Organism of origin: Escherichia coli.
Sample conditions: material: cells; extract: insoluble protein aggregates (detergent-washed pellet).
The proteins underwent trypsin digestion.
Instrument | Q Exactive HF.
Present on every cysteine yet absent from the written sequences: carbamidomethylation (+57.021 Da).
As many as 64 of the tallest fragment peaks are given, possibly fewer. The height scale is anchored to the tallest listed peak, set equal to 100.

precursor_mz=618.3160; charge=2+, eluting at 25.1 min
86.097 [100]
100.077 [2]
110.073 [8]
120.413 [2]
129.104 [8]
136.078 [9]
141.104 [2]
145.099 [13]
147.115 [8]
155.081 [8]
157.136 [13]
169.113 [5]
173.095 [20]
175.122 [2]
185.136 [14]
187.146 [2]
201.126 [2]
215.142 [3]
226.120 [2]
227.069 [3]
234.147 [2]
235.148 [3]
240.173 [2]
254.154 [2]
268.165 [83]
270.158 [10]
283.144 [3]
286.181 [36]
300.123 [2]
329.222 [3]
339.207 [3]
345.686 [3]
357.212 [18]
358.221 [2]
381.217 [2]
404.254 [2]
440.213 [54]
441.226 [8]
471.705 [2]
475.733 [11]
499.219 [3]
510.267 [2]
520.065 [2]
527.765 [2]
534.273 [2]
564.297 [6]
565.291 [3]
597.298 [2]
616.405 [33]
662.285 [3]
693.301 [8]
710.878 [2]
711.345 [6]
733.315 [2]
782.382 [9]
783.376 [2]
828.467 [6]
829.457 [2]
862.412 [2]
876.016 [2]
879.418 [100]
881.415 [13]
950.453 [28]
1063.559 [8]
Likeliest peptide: ATIAPANSEYAK
Confidence: very high
Mods: none; Formula: C54H86N14O19; Calculated monoisotopic mass: 1234.6194 Da; Mass error: -1.6 ppm; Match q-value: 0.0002; Species: Escherichia coli; Precursor neutral mass: 1234.617 Da
Peak annotations: 86.097 is imm L/I, 129.104 is y1-H2O, 136.078 is imm Y, 145.099 is a2, 147.115 is y1, 155.081 is b2-H2O, 173.095 is b2, 187.146 is internal TI-CO, 201.126 is y2-NH3, 215.142 is internal TI, 268.165 is b3-H2O, 283.144 is internal PAN, 286.181 is b3, 329.222 is a4, 339.207 is b4-H2O, 357.212 is b4, 381.217 is y3, 440.213 is y8^2, 475.733 is y9^2, 499.219 is internal PANSE, 510.267 is y4, 597.298 is y5, 662.285 is internal PANSEY, 711.345 is y6, 782.382 is y7, 862.412 is y8-NH3, 879.418 is y8, 950.453 is y9, 1063.559 is y10